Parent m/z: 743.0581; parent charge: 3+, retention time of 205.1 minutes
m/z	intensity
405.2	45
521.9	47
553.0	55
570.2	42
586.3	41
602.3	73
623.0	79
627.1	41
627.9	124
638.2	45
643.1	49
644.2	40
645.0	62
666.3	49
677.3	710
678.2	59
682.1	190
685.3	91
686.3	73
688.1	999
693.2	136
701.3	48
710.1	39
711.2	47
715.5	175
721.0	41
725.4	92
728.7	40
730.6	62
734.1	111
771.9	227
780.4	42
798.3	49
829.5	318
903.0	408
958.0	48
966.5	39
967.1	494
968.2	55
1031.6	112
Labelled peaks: 570.2 -> y4, 685.3 -> y5, 798.3 -> y6, 521.9 -> b5++, 623.0 -> b7++, 715.5 -> b9++, 771.9 -> b10++, 829.5 -> b11++, 903.0 -> b12++, 967.1 -> b13++, 1031.6 -> b14++, 405.2 -> y3-H2O, 780.4 -> y6-H2O
First choice: (+229.16)-K(+229.16)LDLNSDGQLDFQEF
Conf.: very strong
Close rivals: none in contention
Share of listed intensity explained: 39%
Bonds covered: 8 of 14
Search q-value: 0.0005
Stretches of unproven order: K1-N5, S6-D7, G8-Q9

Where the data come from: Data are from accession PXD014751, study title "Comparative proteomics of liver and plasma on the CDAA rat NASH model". Species of origin: Rattus norvegicus. Experimental condition: strain: Han Wistar (RjHan:WI); time: 12 weeks on diet; diet: CDAA and CSAA animals mixed in one TMT plex. The protease used was trypsin. The instrument was Orbitrap Fusion Lumos, and the fragmentation method was CID. Fragment tolerance: 0.5 m/z.